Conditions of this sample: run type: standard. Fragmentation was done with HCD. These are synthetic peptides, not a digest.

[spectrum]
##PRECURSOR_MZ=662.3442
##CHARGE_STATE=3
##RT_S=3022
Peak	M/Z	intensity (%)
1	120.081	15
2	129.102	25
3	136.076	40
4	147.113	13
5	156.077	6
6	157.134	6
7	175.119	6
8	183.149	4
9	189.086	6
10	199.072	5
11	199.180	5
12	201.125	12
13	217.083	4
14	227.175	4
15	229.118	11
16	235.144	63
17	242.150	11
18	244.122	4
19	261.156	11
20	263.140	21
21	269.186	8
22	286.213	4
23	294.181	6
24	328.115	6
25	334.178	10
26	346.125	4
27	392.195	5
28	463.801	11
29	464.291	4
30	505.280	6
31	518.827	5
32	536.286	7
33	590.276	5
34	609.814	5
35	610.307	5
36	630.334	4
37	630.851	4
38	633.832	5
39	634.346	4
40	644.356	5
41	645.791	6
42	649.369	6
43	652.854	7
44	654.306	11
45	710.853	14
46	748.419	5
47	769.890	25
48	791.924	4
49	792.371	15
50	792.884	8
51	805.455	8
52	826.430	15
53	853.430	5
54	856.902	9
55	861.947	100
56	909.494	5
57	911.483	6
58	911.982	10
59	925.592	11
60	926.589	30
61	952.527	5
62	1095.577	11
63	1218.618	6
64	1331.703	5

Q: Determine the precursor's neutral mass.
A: Multiplying (m/z − 1.00728) by 3 gives a neutral mass of 1984.011 Da.

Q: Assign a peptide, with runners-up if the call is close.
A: YVAIC[Carbamidomethyl]NPLRYMVIMNK
Certainty: 99%

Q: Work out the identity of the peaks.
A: y14^2 (861.947) | a2 (235.144) | Y immonium (136.076) | y12^2 (769.890) | y1-H2O (129.102) | b2 (263.140) | y13^2 (826.430) | y1 (147.113) | y2 (261.156) | y15^2 M+1 (911.982) | b3 (334.178) | y15^2 (911.483) | y4 (505.280) | y3 (392.195) | y14-NH3^2 (853.430)

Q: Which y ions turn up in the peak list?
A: y1, y2, y3, y4, y12, y13, y14 and y15.